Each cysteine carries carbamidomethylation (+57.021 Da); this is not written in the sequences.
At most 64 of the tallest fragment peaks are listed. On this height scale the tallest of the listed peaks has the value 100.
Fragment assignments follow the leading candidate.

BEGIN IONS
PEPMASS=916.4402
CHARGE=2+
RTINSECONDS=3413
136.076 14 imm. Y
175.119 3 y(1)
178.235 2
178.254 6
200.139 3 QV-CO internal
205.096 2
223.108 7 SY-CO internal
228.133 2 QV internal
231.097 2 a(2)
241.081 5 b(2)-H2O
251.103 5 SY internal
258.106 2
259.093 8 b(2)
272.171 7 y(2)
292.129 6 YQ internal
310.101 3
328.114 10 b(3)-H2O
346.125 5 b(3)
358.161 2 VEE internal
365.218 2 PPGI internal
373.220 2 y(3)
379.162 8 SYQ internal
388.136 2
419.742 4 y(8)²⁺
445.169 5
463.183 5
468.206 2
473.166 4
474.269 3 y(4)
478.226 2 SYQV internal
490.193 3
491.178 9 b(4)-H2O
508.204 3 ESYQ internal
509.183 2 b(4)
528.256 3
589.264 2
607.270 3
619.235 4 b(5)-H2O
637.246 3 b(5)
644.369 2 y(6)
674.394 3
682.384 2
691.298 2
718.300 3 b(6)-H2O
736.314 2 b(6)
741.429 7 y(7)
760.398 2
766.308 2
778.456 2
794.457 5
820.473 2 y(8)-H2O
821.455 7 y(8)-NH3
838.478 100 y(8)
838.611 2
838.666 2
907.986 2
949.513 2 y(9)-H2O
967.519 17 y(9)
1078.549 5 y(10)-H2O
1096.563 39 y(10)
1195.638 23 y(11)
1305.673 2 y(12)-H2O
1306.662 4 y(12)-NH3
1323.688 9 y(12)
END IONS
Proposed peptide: EESYQVEEPPGITTPR
Probability correct: 0.99
Lower-ranked matches: -
Chemical formula: C79H122N20O30
Monoisotopic mass: 1830.8636 Da
Mass error: +1.2 ppm
Intensity explained: 84%
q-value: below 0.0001
Neutral mass: 1830.866 Da

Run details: Derived from Moorella thermoacetica ATCC 39073. Sample conditions: strain: ATCC 39073. Protease used: trypsin. MS instrument: Orbitrap Fusion Lumos | fragmentation: HCD.